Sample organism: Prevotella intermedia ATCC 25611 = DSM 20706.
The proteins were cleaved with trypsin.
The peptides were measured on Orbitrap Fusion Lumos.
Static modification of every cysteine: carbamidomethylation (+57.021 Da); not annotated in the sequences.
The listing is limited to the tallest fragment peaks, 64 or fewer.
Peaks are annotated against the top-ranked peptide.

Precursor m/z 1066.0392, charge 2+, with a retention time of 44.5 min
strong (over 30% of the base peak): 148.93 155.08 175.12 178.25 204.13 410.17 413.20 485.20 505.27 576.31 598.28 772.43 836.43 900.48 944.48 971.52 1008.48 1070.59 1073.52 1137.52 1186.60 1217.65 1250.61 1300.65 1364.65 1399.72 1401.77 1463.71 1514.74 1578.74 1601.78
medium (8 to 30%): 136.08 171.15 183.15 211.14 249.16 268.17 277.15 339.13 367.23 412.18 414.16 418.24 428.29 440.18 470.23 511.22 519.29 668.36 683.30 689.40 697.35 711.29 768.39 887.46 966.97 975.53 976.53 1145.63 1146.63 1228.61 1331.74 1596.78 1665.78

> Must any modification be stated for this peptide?
Yes, report oxidation on M14.

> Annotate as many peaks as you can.
m/z 175.12: y1
m/z 418.24: y4
m/z 505.27: y5
m/z 576.31: y6
m/z 689.40: y7
m/z 836.43: y8
m/z 1008.48: y10
m/z 1137.52: y11
m/z 1250.61: y12
m/z 1364.65: y13
m/z 1463.71: y14
m/z 1578.74: y15
m/z 1665.78: y16
m/z 966.97: y19(2+)
m/z 668.36: b7
m/z 772.43: y8-CH4SO
m/z 887.46: y9-CH4SO
m/z 944.48: y10-CH4SO
m/z 1073.52: y11-CH4SO
m/z 1186.60: y12-CH4SO
m/z 1300.65: y13-CH4SO
m/z 1399.72: y14-CH4SO
m/z 1514.74: y15-CH4SO
m/z 1601.78: y16-CH4SO
m/z 171.15: a2
m/z 268.17: int(GPL)
m/z 367.23: int(VGPL)
m/z 413.20: int(PLSD)

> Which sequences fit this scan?
VVGPLSDVNLEGDM[Oxidation]LASGSVR
Assignment confidence: confident, 99%
Not ruled out: none

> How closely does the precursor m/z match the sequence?
The calculated value is m/z 1066.0386, and the resulting error is +0.5 ppm.

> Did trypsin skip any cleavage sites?
It has none.